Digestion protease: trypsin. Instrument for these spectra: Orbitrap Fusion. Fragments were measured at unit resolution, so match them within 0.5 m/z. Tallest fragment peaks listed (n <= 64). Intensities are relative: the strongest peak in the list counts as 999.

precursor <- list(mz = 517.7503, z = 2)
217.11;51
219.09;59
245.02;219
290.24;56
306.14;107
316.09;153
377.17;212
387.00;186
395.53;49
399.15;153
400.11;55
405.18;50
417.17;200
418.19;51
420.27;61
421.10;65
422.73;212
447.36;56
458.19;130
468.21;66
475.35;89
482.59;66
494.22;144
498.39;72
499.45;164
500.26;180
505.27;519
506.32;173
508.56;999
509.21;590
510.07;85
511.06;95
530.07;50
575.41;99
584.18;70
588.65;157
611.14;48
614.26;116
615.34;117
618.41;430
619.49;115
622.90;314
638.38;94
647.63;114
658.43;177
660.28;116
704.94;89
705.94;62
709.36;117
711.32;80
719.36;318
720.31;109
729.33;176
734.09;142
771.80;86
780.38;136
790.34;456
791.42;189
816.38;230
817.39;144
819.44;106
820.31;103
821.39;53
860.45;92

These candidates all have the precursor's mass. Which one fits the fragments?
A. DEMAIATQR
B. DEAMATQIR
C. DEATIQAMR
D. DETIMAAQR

DEATIQAMR, candidate C. Matched b and y ions stand at 7 for A, 9 for B, 14 for C and 4 for D.

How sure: confident, 99%
What each peak is: 508.56 (prec-18^2+), 505.27 (y4), 790.34 (y7), 618.41 (y5), 719.36 (y6), 245.02 (b2), 377.17 (y3), 417.17 (b4), 791.42 (y7 isotope), 658.43 (b6), 729.33 (b7), 506.32 (y4 isotope), 316.09 (b3), 399.15 (b4-18), 619.49 (y5 isotope), 720.31 (y6 isotope), 306.14 (y2), 860.45 (b8), 711.32 (b7-18), 400.11 (b4-18 isotope), 217.11 (a2), 418.19 (b4 isotope)